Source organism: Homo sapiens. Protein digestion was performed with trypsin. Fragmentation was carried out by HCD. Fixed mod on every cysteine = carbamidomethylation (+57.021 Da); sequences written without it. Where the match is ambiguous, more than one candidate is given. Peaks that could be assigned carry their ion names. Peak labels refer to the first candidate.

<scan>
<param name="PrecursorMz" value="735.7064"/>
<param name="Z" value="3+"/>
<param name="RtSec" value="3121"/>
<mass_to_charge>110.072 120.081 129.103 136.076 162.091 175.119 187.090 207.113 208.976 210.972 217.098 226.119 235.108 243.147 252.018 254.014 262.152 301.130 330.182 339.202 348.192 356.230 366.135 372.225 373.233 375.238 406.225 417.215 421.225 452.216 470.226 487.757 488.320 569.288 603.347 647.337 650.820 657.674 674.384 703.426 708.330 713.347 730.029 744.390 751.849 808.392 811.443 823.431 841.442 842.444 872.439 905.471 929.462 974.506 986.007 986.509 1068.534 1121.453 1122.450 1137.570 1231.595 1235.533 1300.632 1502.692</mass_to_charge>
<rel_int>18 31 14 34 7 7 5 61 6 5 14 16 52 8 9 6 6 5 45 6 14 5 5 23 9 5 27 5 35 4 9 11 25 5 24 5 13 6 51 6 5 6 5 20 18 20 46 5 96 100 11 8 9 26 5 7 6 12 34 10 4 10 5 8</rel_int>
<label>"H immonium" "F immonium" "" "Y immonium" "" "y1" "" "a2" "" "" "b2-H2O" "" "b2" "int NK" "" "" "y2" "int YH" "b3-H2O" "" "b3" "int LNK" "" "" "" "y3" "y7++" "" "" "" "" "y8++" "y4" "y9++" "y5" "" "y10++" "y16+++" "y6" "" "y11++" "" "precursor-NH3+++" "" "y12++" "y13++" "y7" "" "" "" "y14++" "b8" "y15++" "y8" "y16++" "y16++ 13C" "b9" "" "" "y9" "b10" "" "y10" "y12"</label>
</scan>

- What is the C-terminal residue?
  R, arginine.

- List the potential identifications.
  SFLNKLSDYYYHADLLSR
Probability correct: 99%
Other candidates: none close